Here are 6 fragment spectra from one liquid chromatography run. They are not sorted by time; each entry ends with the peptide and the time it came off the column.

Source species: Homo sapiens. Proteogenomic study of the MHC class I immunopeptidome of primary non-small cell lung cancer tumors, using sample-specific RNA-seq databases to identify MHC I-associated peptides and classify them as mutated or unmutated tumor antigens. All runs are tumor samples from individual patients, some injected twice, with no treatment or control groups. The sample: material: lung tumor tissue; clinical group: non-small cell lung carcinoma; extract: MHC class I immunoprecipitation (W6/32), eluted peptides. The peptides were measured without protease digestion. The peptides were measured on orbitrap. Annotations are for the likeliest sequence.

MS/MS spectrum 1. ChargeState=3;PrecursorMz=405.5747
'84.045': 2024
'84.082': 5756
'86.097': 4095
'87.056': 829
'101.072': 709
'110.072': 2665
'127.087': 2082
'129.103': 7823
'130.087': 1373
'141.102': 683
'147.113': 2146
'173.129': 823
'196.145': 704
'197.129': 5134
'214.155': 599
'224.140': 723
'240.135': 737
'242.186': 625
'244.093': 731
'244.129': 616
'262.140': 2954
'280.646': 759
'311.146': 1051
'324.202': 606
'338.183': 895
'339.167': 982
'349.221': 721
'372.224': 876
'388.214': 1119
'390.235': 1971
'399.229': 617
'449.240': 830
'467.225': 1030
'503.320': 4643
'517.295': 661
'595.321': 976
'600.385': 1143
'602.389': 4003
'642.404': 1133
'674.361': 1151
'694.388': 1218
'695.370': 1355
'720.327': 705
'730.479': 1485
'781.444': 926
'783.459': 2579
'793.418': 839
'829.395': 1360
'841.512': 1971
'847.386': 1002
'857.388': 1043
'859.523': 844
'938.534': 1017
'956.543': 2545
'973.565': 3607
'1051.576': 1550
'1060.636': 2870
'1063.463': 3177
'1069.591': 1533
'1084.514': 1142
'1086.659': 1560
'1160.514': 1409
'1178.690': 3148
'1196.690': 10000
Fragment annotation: 84.045 [imm E-H2O] | 84.082 [imm K-NH3] | 86.097 [imm L/I] | 87.056 [imm N] | 101.072 [a1] | 129.103 [y1-H2O] | 130.087 [y1-NH3] | 147.113 [y1] | 214.155 [a2] | 224.140 [b2-H2O] | 244.129 [y2-H2O] | 262.140 [y2] | 338.183 [b3-H2O] | 339.167 [b3-NH3] | 372.224 [y3-H2O] | 390.235 [y3] | 467.225 [b4-H2O] | 503.320 [y4] | 595.321 [b5-H2O] | 602.389 [y5] | 694.388 [b6-H2O] | 695.370 [b6-NH3] | 730.479 [y6] | 841.512 [y7-H2O] | 859.523 [y7] | 956.543 [y8-NH3] | 973.565 [y8] | 1051.576 [b9-NH3] | 1086.659 [y9]
Candidate peptides:
1. QLNEKVLKDK, confident, 99%
RT (min): 27.2

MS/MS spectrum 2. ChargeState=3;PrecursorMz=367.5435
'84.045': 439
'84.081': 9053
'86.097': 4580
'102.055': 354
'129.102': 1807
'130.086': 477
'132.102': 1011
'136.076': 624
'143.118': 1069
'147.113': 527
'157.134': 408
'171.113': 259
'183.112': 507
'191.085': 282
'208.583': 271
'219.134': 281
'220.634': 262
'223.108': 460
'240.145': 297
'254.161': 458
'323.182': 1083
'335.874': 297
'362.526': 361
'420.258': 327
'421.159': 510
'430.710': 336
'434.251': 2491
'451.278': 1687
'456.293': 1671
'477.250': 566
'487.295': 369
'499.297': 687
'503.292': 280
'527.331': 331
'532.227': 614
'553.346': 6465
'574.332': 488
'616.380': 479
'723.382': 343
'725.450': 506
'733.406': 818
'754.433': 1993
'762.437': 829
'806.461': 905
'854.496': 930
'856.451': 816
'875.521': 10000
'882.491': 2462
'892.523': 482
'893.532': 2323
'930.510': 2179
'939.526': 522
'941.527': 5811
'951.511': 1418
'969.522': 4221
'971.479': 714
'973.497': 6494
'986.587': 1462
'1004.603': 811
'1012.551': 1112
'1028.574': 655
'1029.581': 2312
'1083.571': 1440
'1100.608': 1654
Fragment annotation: 84.045 [imm E-H2O] | 86.097 [imm L/I] | 102.055 [imm E] | 132.102 [y1] | 143.118 [a2] | 171.113 [b2] | 219.134 [y2] | 503.292 [y4] | 574.332 [y5] | 754.433 [b7] | 854.496 [a8] | 882.491 [b8] | 930.510 [y8] | 941.527 [a9] | 951.511 [b9-H2O] | 969.522 [b9] | 1012.551 [y9-NH3] | 1029.581 [y9]
Candidate peptides:
1. AVREAARQSL, confident, 99%
RT (min): 23.7

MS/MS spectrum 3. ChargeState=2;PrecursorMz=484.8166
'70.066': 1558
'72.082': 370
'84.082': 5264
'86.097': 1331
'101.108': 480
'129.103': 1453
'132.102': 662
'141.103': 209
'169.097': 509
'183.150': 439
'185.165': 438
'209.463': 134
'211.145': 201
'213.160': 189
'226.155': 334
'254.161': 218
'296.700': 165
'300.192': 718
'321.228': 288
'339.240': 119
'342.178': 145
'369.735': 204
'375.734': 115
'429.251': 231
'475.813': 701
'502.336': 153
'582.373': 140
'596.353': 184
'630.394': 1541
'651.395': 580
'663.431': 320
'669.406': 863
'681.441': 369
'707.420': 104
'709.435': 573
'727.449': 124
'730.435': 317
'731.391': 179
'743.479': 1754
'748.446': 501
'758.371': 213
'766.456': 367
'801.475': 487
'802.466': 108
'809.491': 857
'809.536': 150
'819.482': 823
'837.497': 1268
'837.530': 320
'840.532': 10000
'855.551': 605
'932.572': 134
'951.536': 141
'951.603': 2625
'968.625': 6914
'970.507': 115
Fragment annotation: 70.066 [imm P] | 84.082 [imm K-NH3] | 86.097 [imm L/I] | 101.108 [a1] | 132.102 [y1] | 226.155 [b2] | 321.228 [b3-H2O] | 339.240 [b3] | 475.813 [prec-H2O 2+] | 502.336 [y4] | 596.353 [int. PIQRT] | 630.394 [y5] | 707.420 [b6-NH3] | 709.435 [int. PIQRTI] | 743.479 [y6] | 809.536 [a7] | 837.530 [b7] | 840.532 [y7] | 968.625 [prec]
Candidate peptides:
1. KPIQRTIL, confident, 98%
RT (min): 43.5

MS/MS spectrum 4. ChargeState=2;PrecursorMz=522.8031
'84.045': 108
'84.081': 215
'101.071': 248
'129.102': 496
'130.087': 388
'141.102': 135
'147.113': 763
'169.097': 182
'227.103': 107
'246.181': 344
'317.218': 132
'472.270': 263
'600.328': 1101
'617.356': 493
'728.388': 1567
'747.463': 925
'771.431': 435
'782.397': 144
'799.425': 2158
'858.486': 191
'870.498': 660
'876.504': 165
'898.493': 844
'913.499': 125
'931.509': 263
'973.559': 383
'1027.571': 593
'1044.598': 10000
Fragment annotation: 84.045 [imm Q-NH3] | 84.081 [imm K-NH3] | 101.071 [imm Q] | 129.102 [y1-H2O] | 130.087 [y1-NH3] | 147.113 [y1] | 246.181 [y2] | 317.218 [y3] | 472.270 [b4] | 600.328 [b5] | 728.388 [b6] | 771.431 [a7] | 782.397 [b7-NH3] | 799.425 [b7] | 870.498 [a8] | 898.493 [b8] | 1044.598 [prec]
Candidate peptides:
1. RMLAQQAVK, confident, 99%
RT (min): 25.6

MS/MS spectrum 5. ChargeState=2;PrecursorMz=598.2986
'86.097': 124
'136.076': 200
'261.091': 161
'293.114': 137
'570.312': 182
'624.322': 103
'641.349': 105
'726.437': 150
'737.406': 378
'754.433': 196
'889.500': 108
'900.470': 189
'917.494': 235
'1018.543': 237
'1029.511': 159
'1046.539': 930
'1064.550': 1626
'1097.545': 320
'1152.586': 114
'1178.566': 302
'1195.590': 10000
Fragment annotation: 86.097 [imm L/I] | 136.076 [imm Y] | 261.091 [y2-H2O] | 570.312 [b4] | 624.322 [b5-NH3] | 641.349 [b5] | 726.437 [a6] | 737.406 [b6-NH3] | 754.433 [b6] | 889.500 [a7] | 900.470 [b7-NH3] | 917.494 [b7] | 1018.543 [a8] | 1029.511 [b8-NH3] | 1046.539 [b8] | 1195.590 [prec]
Candidate peptides:
1. RRQEAIYEM, confident, 99%
RT (min): 48.7

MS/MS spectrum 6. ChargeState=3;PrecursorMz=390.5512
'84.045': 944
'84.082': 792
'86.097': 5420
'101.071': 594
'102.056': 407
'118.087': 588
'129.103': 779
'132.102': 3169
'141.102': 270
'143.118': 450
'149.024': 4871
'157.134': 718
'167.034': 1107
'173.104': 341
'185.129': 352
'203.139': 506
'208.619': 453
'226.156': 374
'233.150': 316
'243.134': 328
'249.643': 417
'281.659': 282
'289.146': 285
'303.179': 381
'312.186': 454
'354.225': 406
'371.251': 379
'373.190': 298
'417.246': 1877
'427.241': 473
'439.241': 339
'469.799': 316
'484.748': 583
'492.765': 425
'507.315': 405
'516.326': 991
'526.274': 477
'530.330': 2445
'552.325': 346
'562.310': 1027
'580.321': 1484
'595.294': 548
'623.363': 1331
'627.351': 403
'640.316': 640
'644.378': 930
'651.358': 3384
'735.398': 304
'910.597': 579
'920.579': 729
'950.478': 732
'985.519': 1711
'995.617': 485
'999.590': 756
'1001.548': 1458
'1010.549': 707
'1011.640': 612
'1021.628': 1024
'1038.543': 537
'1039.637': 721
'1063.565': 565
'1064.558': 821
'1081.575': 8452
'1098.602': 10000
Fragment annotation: 84.045 [imm E-H2O] | 86.097 [imm L/I] | 102.056 [imm E] | 132.102 [y1] | 141.102 [a2] | 243.134 [y2-H2O] | 417.246 [y3] | 439.241 [b4] | 492.765 [y8-NH3 2+] | 526.274 [b5] | 530.330 [y4] | 627.351 [y5-NH3] | 640.316 [b6] | 644.378 [y5] | 1001.548 [y8] | 1010.549 [a9] | 1038.543 [b9] | 1081.575 [y9-NH3] | 1098.602 [y9]
Candidate peptides:
1. APRNSNLREL, confident, 99%
RT (min): 36.8